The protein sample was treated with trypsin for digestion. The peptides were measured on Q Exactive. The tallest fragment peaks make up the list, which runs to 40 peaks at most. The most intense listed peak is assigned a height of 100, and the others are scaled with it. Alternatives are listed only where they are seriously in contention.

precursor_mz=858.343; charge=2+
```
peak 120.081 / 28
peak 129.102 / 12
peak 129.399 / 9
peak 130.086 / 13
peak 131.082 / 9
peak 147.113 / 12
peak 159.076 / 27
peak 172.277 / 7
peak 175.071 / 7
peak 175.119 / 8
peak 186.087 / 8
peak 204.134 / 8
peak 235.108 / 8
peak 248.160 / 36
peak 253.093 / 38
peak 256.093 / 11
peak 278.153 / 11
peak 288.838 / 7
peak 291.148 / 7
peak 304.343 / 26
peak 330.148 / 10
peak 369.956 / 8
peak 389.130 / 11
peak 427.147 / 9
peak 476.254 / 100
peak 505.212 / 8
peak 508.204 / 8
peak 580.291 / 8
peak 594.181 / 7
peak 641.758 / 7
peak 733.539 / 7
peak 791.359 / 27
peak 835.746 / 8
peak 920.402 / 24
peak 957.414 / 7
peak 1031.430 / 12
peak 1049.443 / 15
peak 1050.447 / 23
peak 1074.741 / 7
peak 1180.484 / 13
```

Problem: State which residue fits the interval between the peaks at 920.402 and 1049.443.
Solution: The distance between the peaks is 129.041, which fits the residue mass of glutamate (E), 129.043.

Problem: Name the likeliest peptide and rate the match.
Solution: ASDDFMEEGEEPMTK (99%)

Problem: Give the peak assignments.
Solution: 147.11 -> y1, 248.16 -> y2, 476.25 -> y4, 791.36 -> y7, 920.40 -> y8, 1049.44 -> y9, 1180.48 -> y10, 159.08 -> b2, 389.13 -> b4, 129.10 -> y1-H2O, 130.09 -> y1-NH3, 1031.43 -> y9-H2O, 256.09 -> b3-H2O, 131.08 -> a2, 330.15 -> int PMT, 120.08 -> immonium F

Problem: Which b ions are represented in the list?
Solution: b2 and b4.